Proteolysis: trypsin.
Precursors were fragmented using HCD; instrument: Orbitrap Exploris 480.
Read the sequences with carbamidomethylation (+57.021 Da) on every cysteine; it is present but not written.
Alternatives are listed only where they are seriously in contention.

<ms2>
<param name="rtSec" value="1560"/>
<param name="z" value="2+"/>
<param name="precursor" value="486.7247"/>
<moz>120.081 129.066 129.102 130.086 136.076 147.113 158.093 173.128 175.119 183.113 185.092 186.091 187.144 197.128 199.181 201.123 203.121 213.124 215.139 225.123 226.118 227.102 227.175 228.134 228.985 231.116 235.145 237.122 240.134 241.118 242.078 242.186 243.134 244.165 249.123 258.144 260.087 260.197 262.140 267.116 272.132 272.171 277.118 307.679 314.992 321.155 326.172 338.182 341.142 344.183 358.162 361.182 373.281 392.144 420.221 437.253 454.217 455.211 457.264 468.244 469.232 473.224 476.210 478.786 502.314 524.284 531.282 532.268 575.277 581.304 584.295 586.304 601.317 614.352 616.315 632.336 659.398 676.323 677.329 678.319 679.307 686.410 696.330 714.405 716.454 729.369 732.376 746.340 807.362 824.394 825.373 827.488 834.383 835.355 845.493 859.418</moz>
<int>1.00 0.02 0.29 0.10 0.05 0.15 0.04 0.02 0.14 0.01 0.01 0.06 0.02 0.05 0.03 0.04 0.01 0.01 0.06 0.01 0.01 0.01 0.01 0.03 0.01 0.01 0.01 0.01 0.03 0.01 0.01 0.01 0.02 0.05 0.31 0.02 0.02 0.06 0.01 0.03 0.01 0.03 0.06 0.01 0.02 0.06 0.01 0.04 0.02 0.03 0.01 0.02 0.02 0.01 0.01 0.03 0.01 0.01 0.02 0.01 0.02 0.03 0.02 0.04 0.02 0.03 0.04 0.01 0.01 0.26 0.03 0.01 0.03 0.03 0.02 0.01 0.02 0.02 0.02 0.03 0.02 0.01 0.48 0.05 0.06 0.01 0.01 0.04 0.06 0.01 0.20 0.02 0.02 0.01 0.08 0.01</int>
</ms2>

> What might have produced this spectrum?
FEDGSVYR, probability 0.99

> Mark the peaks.
175.119: y1
338.182: y2
437.253: y3
524.284: y4
581.304: y5
696.330: y6
825.373: y7
277.118: b2
392.144: b3
158.093: y1-NH3
321.155: y2-NH3
420.221: y3-NH3
678.319: y6-H2O
679.307: y6-NH3
807.362: y7-H2O
249.123: a2
242.078: int DGS-H2O
260.087: int DGS
120.081: F immonium
136.076: Y immonium

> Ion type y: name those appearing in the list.
y1, y2, y3, y4, y5, y6 and y7.

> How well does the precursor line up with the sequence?
The calculated m/z equals 486.7247; accordingly, the error equals 0.0 ppm.

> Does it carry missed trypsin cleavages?
No missed sites.

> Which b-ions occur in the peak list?
b2 and b3.